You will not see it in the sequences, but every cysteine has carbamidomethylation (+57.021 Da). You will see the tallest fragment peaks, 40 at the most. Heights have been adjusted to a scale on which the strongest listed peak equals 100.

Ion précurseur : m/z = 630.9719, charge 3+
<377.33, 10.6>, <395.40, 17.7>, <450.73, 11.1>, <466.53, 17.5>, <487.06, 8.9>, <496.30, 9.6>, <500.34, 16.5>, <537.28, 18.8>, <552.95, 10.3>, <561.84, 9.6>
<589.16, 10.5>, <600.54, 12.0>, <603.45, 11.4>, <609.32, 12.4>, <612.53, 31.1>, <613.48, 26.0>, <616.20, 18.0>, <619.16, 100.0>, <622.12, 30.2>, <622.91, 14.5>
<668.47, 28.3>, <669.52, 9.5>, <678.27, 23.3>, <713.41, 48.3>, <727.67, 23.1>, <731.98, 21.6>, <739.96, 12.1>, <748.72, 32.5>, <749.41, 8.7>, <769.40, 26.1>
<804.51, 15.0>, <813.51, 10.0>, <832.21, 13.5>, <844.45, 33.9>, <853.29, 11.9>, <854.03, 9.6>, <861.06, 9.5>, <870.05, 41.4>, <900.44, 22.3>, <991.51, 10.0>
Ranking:
1. NATNVEQSFMTMAAEIK[Label:13C(6)] | high
Modified residues: a heavy SILAC label on K17 | Monoisotopic mass: 1889.8959 Da | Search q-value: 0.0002 | Protein: Ras-related protein Rab-1A (Rab1a, P62821) | Protein positions: 157-173 | Protein's organism: Mus musculus | Measured neutral mass: 1889.894 Da | Order not shown by the fragments: N1-V5, E6-S8
Labelled peaks:
395.40 → y3
466.53 → y4
537.28 → y5
668.47 → y6
769.40 → y7
900.44 → y8
450.73 → y8^2+
500.34 → b5
844.45 → b8
991.51 → b9
496.30 → b9^2+
561.84 → b10^2+
612.53 → b11^2+
713.41 → b13^2+
748.72 → b14^2+
813.51 → b15^2+
870.05 → b16^2+
377.33 → y3-H2O
552.95 → b10-H2O^2+
603.45 → b11-H2O^2+
739.96 → b14-H2O^2+
804.51 → b15-H2O^2+
861.06 → b16-H2O^2+
669.52 → y6 M+1

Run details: The sample is from Mus musculus. Sample conditions: strain: TtT/GF; material: cultured cells; silac mix: vehicle (light) and TGFβ (heavy); fraction: fraction 4. Proteins were proteolysed with trypsin. Spectra were acquired on LTQ Orbitrap. Fragments were measured at unit resolution, so match them within 0.5 m/z.